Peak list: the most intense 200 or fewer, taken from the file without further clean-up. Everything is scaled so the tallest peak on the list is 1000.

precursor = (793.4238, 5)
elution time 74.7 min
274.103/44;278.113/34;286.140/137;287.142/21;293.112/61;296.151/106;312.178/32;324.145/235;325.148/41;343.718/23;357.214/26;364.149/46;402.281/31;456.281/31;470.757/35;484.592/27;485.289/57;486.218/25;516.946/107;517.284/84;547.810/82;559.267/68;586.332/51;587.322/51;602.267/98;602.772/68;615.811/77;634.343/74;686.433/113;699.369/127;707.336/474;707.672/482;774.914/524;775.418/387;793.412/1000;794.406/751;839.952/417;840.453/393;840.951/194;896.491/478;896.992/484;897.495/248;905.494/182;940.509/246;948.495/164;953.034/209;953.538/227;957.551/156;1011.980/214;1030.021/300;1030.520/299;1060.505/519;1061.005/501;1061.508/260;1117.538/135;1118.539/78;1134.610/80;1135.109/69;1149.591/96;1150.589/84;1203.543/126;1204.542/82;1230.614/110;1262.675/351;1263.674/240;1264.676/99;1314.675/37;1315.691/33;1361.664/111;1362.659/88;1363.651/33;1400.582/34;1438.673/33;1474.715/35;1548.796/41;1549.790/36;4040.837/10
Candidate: QSRPYLLVHVDQELLIYEAFPHDSQLGQGNLKVR (90%)
Explained intensity: 40%; Backbone bonds with an ion: 11 of 33; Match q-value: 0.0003; Protein match: Cleavage and polyadenylation specificity factor subunit 1 (Cpsf1, Q9EPU4); Position in protein: 856-889; Species: Mus musculus; Neutral mass: 3962.083 Da
Peak labels:
* 402.281 = y3
* 686.433 = y6
* 343.718 = y6(2+)
* 484.592 = y13(3+)
* 774.914 = y14(2+)
* 516.946 = y14(3+)
* 948.495 = y17(2+)
* 1030.021 = y18(2+)
* 957.551 = b8
* 547.810 = b9(2+)
* 839.952 = b14(2+)
* 896.491 = b15(2+)
* 953.034 = b16(2+)
* 1134.610 = b19(2+)
* 293.112 = internal YE
* 364.149 = internal YEA
* 486.218 = internal DQEL
* 517.284 = y14(3+)+i
* 775.418 = y14(2+)+i
* 840.453 = b14(2+)+i
* 840.951 = b14(2+)+2i
* 896.992 = b15(2+)+i
* 897.495 = b15(2+)+2i
* 953.538 = b16(2+)+i
* 1030.520 = y18(2+)+i
* 1135.109 = b19(2+)+i

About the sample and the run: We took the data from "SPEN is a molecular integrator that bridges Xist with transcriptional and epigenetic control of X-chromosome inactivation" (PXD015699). Source species: Mus musculus. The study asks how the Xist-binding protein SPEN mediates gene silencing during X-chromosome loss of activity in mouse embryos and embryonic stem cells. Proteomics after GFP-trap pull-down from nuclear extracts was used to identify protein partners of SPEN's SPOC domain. Conditions of this sample: material: nuclear extract; extract: GFP-trap immunoprecipitate. Proteins were proteolysed with trypsin. Fragmentation by HCD; spectra measured on Q Exactive HF-X.